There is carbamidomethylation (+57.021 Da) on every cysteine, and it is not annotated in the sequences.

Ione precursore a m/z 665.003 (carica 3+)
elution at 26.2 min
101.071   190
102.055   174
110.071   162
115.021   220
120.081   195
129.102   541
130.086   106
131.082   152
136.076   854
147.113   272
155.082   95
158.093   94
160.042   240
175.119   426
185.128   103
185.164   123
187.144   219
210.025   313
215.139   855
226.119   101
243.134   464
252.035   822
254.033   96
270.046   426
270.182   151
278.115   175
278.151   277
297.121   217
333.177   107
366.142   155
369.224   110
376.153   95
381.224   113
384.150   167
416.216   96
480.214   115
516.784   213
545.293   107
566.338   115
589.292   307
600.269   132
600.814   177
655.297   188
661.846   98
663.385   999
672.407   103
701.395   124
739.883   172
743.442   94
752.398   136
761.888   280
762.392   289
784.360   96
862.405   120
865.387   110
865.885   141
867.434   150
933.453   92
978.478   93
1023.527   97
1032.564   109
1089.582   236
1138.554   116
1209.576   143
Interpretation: EGQSIGVIADGVDAN(deam)GKPHK (very likely)
Mods: deamidation on N15 | Chemical formula: C84H137N25O31 | Monoisotopic mass: 1991.9912 Da
Interpreted peaks: {"129.102": "y_1-H2O", "147.113": "y_1", "297.121": "b_3-H2O", "101.071": "imm(Q)", "102.055": "a_1", "739.883": "y_15(2+)", "384.150": "b_4-H2O", "110.071": "imm(H)", "867.434": "y_8", "1209.576": "y_12", "752.398": "y_7", "1138.554": "y_11", "566.338": "y_5", "381.224": "y_3", "130.086": "y_1-NH3", "661.846": "y_13(2+)", "1023.527": "y_10"}

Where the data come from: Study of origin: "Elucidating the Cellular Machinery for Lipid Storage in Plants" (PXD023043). Sample from Nicotiana benthamiana. Sample conditions: material: leaf GFP affinity capture eluate; extract: GFP-Trap pull-down, in-gel trypsin digest. The protease here was trypsin. The spectra were recorded on Q Exactive.